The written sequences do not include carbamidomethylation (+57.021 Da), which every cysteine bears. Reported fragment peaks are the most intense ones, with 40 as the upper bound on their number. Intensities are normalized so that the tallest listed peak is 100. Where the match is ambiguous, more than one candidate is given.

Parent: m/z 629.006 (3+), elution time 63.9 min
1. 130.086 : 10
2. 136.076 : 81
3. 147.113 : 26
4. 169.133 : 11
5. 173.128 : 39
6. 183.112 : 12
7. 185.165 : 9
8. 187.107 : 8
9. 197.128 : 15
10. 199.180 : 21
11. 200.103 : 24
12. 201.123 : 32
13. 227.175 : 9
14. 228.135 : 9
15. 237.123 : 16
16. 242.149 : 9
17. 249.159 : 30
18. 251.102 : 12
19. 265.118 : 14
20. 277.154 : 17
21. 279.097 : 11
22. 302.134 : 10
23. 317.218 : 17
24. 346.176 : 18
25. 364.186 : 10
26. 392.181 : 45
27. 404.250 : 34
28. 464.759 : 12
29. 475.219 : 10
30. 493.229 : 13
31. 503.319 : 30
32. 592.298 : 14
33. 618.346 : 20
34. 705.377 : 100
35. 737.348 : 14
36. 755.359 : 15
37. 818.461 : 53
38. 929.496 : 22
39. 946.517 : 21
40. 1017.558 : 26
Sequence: VTYLDYIAQLSDVSGIK (99%)
Mods: none
Calculated monoisotopic mass: 1883.9880 Da
Share of listed intensity explained: 91%
Backbone bonds with an ion: 13 of 16
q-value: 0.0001
Protein match: Uronate isomerase (uxaC, C7G7K6)
Location: 209-225
Organism: Roseburia intestinalis
Measured neutral mass: 1883.996 Da
Order not fixed by the main ion series: V1-T2, L4-D5, G15-I16
Interpreted peaks: 705.377 is y7, 136.076 is imm. Y, 818.461 is y8, 392.181 is internal YLD, 173.128 is a2, 404.250 is y4, 201.123 is b2, 503.319 is y5, 249.159 is internal YL-CO, 147.113 is y1, 1017.558 is y10, 200.103 is internal AQ, 929.496 is y9-NH3, 946.517 is y9, 618.346 is y6, 346.176 is b3-H2O, 317.218 is y3, 277.154 is internal YL, 237.123 is internal TY-CO, 755.359 is b6, 592.298 is b5, 265.118 is internal TY, 737.348 is b6-H2O, 493.229 is internal TYLD, 464.759 is y9-H2O++, 183.112 is b2-H2O, 251.102 is internal DY-CO, 279.097 is internal DY, 130.086 is y1-NH3, 302.134 is internal SDV, 364.186 is b3, 242.149 is internal QL, 187.107 is internal VS

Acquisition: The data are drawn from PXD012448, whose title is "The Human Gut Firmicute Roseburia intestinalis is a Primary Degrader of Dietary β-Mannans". In terms of species, the sample is from Roseburia intestinalis L1-82. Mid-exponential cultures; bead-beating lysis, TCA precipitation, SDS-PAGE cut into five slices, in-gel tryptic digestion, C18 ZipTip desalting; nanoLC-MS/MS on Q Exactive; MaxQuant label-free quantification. Recorded for this sample: strain: L1-82; genome: PRJNA30005; medium: YCFA with 0.5% glucose; time: mid-exponential phase. Protease: trypsin. The mass spectrometer used was Q Exactive, with HCD as the fragmentation method.